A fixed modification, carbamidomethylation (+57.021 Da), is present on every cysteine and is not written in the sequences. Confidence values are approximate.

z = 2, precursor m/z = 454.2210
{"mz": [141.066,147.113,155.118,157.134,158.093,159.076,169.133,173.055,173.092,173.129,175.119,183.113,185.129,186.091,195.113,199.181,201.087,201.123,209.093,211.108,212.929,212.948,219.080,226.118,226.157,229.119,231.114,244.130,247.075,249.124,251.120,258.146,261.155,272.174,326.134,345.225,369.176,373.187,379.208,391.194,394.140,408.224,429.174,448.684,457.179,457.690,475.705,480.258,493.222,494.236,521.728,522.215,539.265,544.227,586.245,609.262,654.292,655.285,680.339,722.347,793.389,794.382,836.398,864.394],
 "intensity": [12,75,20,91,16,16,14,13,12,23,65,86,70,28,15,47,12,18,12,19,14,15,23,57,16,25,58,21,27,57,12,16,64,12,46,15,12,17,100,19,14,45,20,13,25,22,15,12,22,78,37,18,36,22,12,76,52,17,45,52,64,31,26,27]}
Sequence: AS[Dehydrated]LDMFNK (tentative, 50%) / ASLD[Dehydrated]MFNK (speculative, 20%)
Positional isomers that this scan does not fully resolve.
Precursor neutral mass: 906.427 Da
Identified fragments (best match): b2 = 141.066, y1 = 147.113, a3 = 226.157, y2-NH3 = 244.130, y2 = 261.155, b4 = 369.176, y3-NH3 = 391.194, y3 = 408.224, y4 = 539.265, y5 = 654.292, y7 = 836.398

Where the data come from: Sample species: Rattus norvegicus. The sample: strain: Sprague-Dawley; material: liver; treatment: disulfiram; dose: 100 mg/kg body weight; medium: standard diet; time: 12 weeks. Proteolysis: trypsin. Setup: Q Exactive, HCD.